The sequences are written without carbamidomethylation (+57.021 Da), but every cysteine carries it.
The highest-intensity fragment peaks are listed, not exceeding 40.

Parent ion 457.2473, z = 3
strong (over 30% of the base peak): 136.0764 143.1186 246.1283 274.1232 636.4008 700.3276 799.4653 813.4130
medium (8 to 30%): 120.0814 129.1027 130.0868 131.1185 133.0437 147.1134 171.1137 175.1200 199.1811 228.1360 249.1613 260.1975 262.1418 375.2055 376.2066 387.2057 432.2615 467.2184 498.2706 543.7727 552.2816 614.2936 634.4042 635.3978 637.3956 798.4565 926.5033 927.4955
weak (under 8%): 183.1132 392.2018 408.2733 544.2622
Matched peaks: 129.1027 -> y1-H2O | 130.0868 -> y1-NH3 | 133.0437 -> immonium C(cam) | 143.1186 -> a2 | 147.1134 -> y1 | 171.1137 -> b2 | 262.1418 -> y2 | 387.2057 -> internal-LLC | 498.2706 -> y4 | 543.7727 -> y9++ | 700.3276 -> y6 | 813.4130 -> y7 | 926.5033 -> y8
Best candidate: GLLCLLSDHVDK 99%
Monoisotopic mass: 1368.7071 Da
Precursor error: +9.4 ppm
Share of listed intensity explained: 40%
Cleavages seen: 8 of 11
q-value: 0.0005
Source protein: Glyoxylate reductase/hydroxypyruvate reductase (GRHPR, Q9UBQ7)
Measured neutral mass: 1368.720 Da
Cleavage: one end was not made by the enzyme
Order not fixed by the main ion series: G1-L2, S7-D8, H9-V10

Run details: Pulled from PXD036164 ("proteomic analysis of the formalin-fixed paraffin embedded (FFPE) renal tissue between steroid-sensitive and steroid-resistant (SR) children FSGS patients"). The sample was obtained from Homo sapiens. Sample conditions: material: kidney biopsy, formalin-fixed paraffin-embedded; clinical group: focal segmental glomerulosclerosis (children). Protease used: trypsin. Fragmentation by HCD; spectra measured on Q Exactive HF.